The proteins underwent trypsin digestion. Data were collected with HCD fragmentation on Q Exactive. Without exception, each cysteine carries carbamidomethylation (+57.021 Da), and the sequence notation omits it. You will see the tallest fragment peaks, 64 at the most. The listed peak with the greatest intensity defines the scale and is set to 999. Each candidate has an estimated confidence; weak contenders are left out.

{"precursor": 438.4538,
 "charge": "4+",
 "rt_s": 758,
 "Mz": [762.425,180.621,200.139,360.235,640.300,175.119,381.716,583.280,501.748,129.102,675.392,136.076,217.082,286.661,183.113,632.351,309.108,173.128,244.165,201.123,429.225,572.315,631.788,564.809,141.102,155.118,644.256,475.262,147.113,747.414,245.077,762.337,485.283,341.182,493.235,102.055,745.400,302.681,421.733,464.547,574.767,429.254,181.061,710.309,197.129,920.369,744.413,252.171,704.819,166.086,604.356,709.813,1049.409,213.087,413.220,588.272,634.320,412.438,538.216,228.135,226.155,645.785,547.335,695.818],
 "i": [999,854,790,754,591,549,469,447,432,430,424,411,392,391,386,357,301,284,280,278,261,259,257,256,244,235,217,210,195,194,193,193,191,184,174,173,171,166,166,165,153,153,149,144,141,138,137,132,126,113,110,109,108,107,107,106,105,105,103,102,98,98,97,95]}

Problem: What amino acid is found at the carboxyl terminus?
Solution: R, arginine.

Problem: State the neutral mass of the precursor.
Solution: Subtract 1.00728 from the m/z and multiply the result by 4: 1749.786 Da.

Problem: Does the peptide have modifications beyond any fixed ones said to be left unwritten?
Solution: Nope.

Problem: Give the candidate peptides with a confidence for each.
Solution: NLDENYCRNPDGKR
Conf.: 0.99
Alternatives: none

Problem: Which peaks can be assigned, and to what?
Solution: 102.055 is Imm-E, 136.076 is Imm-Y, 175.119 is y1, 180.621 is y3^2+, 200.139 is a2, 213.087 is internal PD, 217.082 is internal DE-CO, 228.135 is b2, 245.077 is internal DE, 286.661 is y5^2+, 360.235 is y3, 413.220 is y7-NH3^2+, 421.733 is y7^2+, 475.262 is y4, 493.235 is y8-NH3^2+, 501.748 is y8^2+, 572.315 is y5, 574.767 is y9-NH3^2+, 583.280 is y9^2+, 631.788 is y10-NH3^2+, 640.300 is y10^2+, 695.818 is y11-H2O^2+, 704.819 is y11^2+, 762.337 is y12^2+
Likely co-fragmented peptide: LSQRFPK (2+, m/z 438.26): 147.113 is y1, 201.123 is b2, 244.165 is y2, 485.283 is b4, 547.335 is y4, 632.351 is b5, 675.392 is y5, 762.425 is y6